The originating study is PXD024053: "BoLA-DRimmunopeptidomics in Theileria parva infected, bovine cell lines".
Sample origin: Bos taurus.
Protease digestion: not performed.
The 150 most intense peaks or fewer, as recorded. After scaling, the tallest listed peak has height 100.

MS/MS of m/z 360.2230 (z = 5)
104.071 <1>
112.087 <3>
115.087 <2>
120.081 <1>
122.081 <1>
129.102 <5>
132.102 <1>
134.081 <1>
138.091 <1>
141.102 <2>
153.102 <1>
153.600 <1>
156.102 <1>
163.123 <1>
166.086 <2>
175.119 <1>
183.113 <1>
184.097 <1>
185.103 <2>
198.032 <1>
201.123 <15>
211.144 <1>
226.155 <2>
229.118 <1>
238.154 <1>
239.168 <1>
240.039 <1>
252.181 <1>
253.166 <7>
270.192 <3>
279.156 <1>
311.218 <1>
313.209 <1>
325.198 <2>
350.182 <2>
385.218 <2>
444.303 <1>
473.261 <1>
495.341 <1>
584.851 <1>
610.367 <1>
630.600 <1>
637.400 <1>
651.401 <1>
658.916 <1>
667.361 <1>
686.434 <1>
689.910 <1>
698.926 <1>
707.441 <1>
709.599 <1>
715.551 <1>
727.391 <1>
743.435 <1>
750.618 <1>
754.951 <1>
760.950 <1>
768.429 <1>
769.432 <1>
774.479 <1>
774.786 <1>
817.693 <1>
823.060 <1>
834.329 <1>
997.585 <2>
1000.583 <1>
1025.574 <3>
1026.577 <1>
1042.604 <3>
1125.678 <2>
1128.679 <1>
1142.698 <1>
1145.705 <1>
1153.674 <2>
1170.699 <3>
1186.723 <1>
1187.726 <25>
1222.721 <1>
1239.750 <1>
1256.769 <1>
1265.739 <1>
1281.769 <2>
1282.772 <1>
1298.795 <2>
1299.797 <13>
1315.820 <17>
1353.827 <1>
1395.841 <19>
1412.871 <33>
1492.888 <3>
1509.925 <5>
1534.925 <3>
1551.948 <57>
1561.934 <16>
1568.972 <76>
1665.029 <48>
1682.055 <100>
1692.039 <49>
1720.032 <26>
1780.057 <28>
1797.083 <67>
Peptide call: DLRPKKTRAMRRRL
Estimated probability: 90%
Next best: n/a
Chemical formula: C75H141N31O18S
Share of listed intensity explained: 71%
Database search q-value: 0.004
Observed mass: 1796.079 Da
Identified fragments: y13 = 1682.055; y12 = 1568.972; precursor = 1797.083; y12-17 = 1551.948; y13-17 = 1665.029; y11 = 1412.871; y9 = 1187.726; y11-17 = 1395.841; y10 = 1315.820; a2 = 201.123; Imm-R-17 = 112.087; y9-17 = 1170.699; y2-18 = 270.192; y8-17 = 1042.604; int PK = 226.155; y10-17 = 1298.795; b3 = 385.218; int LRPK = 495.341; int RR = 313.209; b2 = 229.118; y3 = 444.303; b5 = 610.367; y1 = 132.102